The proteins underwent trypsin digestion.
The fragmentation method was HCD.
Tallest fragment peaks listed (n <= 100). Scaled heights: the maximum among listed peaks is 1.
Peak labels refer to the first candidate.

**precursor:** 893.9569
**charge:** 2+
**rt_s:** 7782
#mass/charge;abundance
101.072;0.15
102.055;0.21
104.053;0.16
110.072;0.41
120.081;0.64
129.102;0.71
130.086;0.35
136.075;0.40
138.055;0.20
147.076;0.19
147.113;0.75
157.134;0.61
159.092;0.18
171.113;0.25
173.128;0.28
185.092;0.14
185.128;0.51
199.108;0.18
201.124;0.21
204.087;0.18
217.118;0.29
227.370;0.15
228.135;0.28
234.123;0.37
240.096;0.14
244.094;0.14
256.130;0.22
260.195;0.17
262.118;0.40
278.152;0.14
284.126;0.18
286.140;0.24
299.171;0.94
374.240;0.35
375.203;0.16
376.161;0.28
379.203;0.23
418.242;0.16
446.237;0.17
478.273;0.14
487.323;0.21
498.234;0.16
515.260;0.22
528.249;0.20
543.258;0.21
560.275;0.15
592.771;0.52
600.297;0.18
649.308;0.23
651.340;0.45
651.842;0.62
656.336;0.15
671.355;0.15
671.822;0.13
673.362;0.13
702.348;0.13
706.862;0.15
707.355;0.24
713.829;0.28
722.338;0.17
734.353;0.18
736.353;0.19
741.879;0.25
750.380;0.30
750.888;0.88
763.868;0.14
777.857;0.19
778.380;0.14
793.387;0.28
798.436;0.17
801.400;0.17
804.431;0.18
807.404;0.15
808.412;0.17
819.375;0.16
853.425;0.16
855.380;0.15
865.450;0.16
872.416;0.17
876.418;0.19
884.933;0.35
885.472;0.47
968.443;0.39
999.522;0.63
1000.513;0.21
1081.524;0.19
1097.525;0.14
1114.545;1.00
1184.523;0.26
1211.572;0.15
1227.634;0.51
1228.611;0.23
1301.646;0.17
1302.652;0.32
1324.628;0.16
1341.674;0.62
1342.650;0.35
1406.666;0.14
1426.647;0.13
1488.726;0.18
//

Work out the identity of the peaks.
110.072  immonium H
120.081  immonium F
129.102  y1-H2O
130.086  y1-NH3
147.113  y1
157.134  a2
185.128  b2
260.195  y2
299.171  b3
374.240  y3
375.203  internal LNF
376.161  internal NFN
418.242  a4
446.237  b4
478.273  internal HLNL
487.323  y4
543.258  b5-NH3
560.275  b5
656.336  b6-NH3
673.362  b6
736.353  y13-NH3++
793.387  y14-NH3++
798.436  y7
885.472  y8
999.522  y9
1097.525  y10-NH3
1114.545  y10
1227.634  y11
1324.628  y12-NH3
1341.674  y12
1488.726  y13

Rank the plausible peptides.
ALNFNLDNSSSHLNLK (prob. 99%)